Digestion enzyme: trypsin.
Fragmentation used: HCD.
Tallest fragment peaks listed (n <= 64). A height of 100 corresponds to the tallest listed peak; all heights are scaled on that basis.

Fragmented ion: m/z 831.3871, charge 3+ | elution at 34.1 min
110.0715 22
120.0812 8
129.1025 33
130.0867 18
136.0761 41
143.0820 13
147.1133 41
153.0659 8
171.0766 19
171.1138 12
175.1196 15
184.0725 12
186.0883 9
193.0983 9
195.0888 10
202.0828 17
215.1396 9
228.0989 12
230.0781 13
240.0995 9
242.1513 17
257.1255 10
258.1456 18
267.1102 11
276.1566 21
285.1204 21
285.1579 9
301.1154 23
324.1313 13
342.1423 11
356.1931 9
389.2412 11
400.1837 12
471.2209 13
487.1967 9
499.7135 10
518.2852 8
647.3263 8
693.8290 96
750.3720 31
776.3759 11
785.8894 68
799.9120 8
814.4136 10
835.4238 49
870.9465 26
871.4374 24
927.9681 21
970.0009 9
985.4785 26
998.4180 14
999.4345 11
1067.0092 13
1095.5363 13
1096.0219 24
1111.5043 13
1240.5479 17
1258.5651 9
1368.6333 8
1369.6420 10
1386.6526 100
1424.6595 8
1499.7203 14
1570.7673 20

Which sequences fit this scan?
- GGSTGYDNAVALPAGGRGDEEELEK, very high

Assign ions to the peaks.
147.11 (y1) | 276.16 (y2) | 389.24 (y3) | 518.29 (y4) | 647.33 (y5) | 776.38 (y6) | 1386.65 (y13) | 693.83 (y13++) | 1499.72 (y14) | 750.37 (y14++) | 1570.77 (y15) | 785.89 (y15++) | 835.42 (y16++) | 870.95 (y17++) | 927.97 (y18++) | 985.48 (y19++) | 1067.01 (y20++) | 202.08 (b3) | 129.10 (y1-H2O) | 130.09 (y1-NH3) | 258.15 (y2-H2O) | 1368.63 (y13-H2O) | 1369.64 (y13-NH3) | 184.07 (b3-H2O) | 285.12 (b4-H2O) | 342.14 (b5-H2O) | 171.11 (int(AV)) | 186.09 (int(NA)) | 230.08 (int(DN)) | 242.15 (int(AVA)) | 285.16 (int(NAV)) | 301.12 (int(DNA)) | 356.19 (int(NAVA)) | 400.18 (int(DNAV)) | 136.08 (immonium Y)

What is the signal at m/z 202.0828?
m/z 202.0828 is labelled b3, which refers to the first 3 residues (GGS), charge 1+.

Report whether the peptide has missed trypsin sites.
1 missed: after R17.